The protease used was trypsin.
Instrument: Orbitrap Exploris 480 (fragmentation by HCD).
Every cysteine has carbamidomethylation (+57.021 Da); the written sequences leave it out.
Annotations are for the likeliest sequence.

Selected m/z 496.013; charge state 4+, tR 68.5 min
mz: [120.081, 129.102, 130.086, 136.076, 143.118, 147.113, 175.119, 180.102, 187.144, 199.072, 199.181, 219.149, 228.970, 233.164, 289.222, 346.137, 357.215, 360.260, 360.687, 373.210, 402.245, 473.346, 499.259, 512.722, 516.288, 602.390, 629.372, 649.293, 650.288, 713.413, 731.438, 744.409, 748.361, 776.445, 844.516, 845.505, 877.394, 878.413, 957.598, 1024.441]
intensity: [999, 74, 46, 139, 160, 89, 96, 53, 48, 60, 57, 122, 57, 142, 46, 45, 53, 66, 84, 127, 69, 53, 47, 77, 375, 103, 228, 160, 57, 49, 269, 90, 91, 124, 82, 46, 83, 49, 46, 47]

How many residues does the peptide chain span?
Length: 16 residues.

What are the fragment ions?
Imm-F	120.081
y1-H2O	129.102
y1-NH3	130.086
y1	147.113
y2	289.222
y6-H2O++	357.215
y3	360.260
y4	473.346
b8++	512.722
y5	602.390
b5	649.293
y6-H2O	713.413
y6	731.438
b6	748.361
y7	844.516
b7	877.394
y8	957.598
b8	1024.441

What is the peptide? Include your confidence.
FSREEVEM(ox)LIEELAK(me)K
Probability correct: 90%

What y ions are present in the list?
y1, y2, y3, y4, y5, y6, y7 and y8.